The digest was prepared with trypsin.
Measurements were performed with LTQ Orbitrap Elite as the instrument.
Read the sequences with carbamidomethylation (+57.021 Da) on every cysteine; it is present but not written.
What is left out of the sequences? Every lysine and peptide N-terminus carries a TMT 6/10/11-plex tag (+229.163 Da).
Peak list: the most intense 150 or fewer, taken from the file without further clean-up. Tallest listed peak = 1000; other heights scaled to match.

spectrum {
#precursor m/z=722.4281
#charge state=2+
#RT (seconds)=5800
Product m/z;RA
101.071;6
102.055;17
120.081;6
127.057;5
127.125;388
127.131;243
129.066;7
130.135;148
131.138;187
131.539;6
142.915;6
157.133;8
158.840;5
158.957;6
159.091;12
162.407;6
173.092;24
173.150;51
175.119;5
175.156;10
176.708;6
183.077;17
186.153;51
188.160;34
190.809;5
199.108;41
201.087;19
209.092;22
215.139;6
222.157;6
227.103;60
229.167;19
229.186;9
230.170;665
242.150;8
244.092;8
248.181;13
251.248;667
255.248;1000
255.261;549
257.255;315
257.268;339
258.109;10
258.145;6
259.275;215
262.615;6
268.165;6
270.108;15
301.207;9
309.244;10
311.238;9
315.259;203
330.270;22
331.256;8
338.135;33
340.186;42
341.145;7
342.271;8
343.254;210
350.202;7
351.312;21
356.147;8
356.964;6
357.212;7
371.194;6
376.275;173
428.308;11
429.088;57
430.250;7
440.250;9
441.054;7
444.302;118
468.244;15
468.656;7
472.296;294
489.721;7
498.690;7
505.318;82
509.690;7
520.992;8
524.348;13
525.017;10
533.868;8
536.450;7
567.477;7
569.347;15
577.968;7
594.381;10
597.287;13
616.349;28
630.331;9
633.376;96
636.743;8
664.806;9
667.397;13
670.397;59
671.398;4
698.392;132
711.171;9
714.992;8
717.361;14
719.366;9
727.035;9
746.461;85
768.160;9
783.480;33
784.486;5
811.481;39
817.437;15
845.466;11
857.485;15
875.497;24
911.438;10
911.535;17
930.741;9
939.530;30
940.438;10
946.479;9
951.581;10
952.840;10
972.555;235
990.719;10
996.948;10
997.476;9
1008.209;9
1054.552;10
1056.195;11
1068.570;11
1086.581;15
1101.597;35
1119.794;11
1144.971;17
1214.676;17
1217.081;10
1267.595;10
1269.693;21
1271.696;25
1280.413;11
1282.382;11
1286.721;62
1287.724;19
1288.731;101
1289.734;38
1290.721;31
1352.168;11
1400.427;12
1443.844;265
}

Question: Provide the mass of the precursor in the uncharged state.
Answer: The value is 1442.842 Da, the product of (m/z − 1.00728) and 2.

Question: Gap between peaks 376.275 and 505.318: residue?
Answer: The gap amounts to 129.043; the matching residue is glutamate (E) at residue mass 129.043.

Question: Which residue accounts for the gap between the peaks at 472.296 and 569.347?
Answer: The gap equals 97.051 and corresponds to proline (P), which has a residue mass of 97.053.

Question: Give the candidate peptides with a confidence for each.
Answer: LEPELQEK (confidence 0.99)

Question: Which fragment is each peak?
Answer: 101.071 (Q immonium); 102.055 (E immonium); 127.125 (reporter ion); 127.131 (reporter ion); 130.135 (reporter ion); 131.138 (reporter ion); 230.170 (intact tag); 315.259 (a1); 338.135 (EPE-H2O internal); 340.186 (PEL internal); 343.254 (b1); 356.147 (EPE internal); 371.194 (ELQ internal); 376.275 (y1); 444.302 (a2); 468.244 (PELQ internal); 472.296 (b2); 505.318 (y2); 569.347 (b3); 597.287 (PELQE internal); 616.349 (y3-NH3); 633.376 (y3); 670.397 (a4); 671.398 (a4 isotope); 698.392 (b4); 746.461 (y4); 783.480 (a5); 784.486 (a5 isotope); 811.481 (b5); 857.485 (y5-H2O); 875.497 (y5); 911.535 (a6); 939.530 (b6); 972.555 (y6); 1068.570 (b7); 1101.597 (y7); 1443.844 (precursor)

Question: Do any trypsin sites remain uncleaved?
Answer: Zero missed sites.